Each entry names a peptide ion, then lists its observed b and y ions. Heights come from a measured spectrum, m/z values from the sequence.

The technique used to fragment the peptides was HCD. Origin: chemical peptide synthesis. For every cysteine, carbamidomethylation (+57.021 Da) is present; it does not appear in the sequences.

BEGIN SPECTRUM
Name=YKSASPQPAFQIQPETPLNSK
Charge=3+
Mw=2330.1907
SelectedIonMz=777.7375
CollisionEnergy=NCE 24
          M/Z    I(rel) [%]           ion
      147.113             2            y1
      234.145             2            y2
      292.166             5            b2
      348.188             2            y3
      379.198             1            b3
      381.693             1          b7++
      430.219             2          b8++
      443.237            27          y8++
      450.235             2            b4
      465.738             3          b9++
      507.267             3          y9++
      537.267             9            b5
      539.272             4         b10++
      558.325            16            y5
      563.809             1         y10++
      603.301            17         b11++
      627.838             1         y11++
      634.320             1            b6
      659.372             8            y6
      659.843            13         b12++
      701.372             2         y12++
      723.872            20         b13++
      762.378            20            b7
      772.399             7         b14++
      785.417             9         y14++
      788.415             3            y7
      849.446             1         y15++
      885.468           100            y8
      897.973             3         y16++
      930.468             8            b9
      941.489             1         y17++
     1013.526            11            y9
     1077.536             6           b10
     1126.610             8           y10
     1205.595            10           b11
     1254.669             2           y11
     1318.679             7           b12
     1401.737             1           y12
     1446.738             5           b13
END SPECTRUM

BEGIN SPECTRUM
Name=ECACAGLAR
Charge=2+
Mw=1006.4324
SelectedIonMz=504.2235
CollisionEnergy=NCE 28
          M/Z    I(rel) [%]           ion
      175.119            12            y1
      246.156            24            y2
      290.081            21            b2
      324.168            13          y6++
      359.240            10            y3
      359.687            11          y7++
      361.118             5            b3
      416.262            79            y4
      439.702            13          y8++
      487.299            78            y5
      521.148             2            b4
      647.329            74            y6
      718.366           100            y7
      878.397             3            y8
END SPECTRUM

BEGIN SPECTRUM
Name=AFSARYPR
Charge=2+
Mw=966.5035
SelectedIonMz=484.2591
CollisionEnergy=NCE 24
          M/Z    I(rel) [%]           ion
      175.119            73            y1
      219.113           100            b2
      272.172            47            y2
      306.145            38            b3
      375.206            41          y6++
      435.235            44            y3
      448.741            37          y7++
      533.283            61            b5
      696.346            29            b6
      749.405            13            y6
      793.399            50            b7
END SPECTRUM

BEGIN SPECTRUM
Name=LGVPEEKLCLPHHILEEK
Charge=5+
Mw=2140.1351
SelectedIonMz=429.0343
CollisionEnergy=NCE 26
          M/Z    I(rel) [%]           ion
      147.113             7            y1
      171.113             6            b2
      270.181             4            b3
      276.155            14            y2
      316.187             1          y5++
      334.850             1         y8+++
      367.234             1            b4
      384.716            14          y6++
      405.198             6            y3
      453.246             6          y7++
      463.583             1        y11+++
      496.277             1            b5
      501.772            17          y8++
      504.266             1        b13+++
      506.282             2        y12+++
      518.282            11            y4
      549.296             3        y13+++
      558.314             2          y9++
      592.310             5        y14+++
      624.661           100        y15+++
      625.319            61            b6
      631.366             8            y5
      638.329             6         y10++
      687.366             1         b12++
      694.871             6         y11++
      758.919             4         y12++
      768.425             8            y6
      823.440             9         y13++
      887.961             3         y14++
      905.484             1            y7
     1002.537             4            y8
END SPECTRUM

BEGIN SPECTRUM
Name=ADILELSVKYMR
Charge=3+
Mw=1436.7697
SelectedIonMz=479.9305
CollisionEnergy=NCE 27
          M/Z    I(rel) [%]           ion
      175.119             3            y1
      187.071            14            b2
      299.163             1          y4++
      300.155             6            b3
      306.159             2            y2
      348.697             1          y5++
      392.213             5          y6++
      448.755            19          y7++
      469.223             6            y3
      513.276            42          y8++
      569.818           100          y9++
      597.318             9            y4
      626.360            54         y10++
      655.366             1            b6
      683.874            27         y11++
      696.386             5            y5
      783.418            15            y6
      896.502            11            y7
     1025.545            10            y8
     1138.629             2            y9
END SPECTRUM